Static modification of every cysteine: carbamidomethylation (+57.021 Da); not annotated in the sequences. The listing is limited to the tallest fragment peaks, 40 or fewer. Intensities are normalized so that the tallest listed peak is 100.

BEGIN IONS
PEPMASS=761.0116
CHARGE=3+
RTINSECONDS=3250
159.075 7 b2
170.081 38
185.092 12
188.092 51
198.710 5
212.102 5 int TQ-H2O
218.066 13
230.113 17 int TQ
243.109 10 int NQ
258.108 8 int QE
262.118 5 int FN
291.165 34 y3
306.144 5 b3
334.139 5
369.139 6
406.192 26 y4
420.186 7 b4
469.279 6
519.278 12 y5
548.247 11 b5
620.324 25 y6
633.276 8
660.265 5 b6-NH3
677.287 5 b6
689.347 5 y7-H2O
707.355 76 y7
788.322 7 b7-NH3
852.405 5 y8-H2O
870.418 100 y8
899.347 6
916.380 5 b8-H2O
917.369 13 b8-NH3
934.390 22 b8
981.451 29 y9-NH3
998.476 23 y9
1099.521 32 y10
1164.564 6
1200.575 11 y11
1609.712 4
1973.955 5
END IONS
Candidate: TGFNQEQEFTTQYSTLDGSK
ID confidence: high
Lower-ranked matches: none found
Modifications: none
Molecular formula: C98H145N25O38
Explained intensity: 76%

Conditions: Organism of origin: Schistosoma mansoni. Proteolytic enzyme: trypsin. Instrument of acquisition: Q Exactive HF.